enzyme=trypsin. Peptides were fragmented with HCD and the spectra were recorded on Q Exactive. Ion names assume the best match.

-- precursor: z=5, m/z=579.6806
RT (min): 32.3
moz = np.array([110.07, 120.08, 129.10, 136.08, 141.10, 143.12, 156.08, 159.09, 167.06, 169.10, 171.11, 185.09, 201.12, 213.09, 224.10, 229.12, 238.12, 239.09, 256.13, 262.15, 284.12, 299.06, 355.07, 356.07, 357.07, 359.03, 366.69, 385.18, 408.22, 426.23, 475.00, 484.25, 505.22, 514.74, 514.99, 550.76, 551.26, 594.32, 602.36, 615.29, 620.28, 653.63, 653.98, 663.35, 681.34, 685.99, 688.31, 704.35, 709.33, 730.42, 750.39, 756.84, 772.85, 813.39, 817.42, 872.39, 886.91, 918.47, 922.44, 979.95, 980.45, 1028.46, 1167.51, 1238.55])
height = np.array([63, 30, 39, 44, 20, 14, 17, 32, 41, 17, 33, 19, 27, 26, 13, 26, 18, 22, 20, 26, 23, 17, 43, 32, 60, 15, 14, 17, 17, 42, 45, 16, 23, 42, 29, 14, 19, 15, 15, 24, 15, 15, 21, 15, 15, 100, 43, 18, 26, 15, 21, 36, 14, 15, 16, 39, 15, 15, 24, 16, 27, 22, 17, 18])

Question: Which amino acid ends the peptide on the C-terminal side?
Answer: The residue is arginine (R).

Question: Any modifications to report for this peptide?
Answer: The answer is no.

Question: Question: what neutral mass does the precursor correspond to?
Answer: 2893.367 Da [(m/z − 1.00728) × 5].

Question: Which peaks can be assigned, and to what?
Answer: y5 (709.33); y6 (872.39); y7++ (505.22); y9 (1167.51); y10 (1238.55); y11++ (688.31); y12++ (756.84); y13++ (813.39); y14++ (886.91); y15++ (922.44); y15+++ (615.29); y16++ (979.95); y16+++ (653.63); y17++ (1028.46); y17+++ (685.99); b2 (171.11); b5 (426.23); b7 (594.32); b5-H2O (408.22); b8-H2O (663.35); b9-H2O (750.39); b11-H2O (918.47); a2 (143.12); internal AP-CO (141.10); internal AP (169.10); internal PS (185.09); internal PD (213.09); internal PSA-H2O (238.12); internal PSA (256.13); internal APD (284.12); internal PDAFLH (681.34); imm H (110.07); imm F (120.08); imm Y (136.08); y16++ 13C (980.45)

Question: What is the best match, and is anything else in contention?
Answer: LGPSAPASSAPDAFLHHASAHYENQYR, 99%

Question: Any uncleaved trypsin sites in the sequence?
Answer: It has none.

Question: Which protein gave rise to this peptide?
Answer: Calcium-transporting ATPase (BJF96_g7432, A0AA44WCP2), residues 448 to 474 (not unique: other genes encoding it, 1).

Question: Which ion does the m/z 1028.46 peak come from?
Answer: That's y17++ at m/z 1028.46, in other words the last 17 residues (PDAFLHHASAHYENQYR), charge 2+.

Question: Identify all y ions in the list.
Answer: y5, y6, y7, y9, y10, y11, y12, y13, y14, y15, y16 and y17.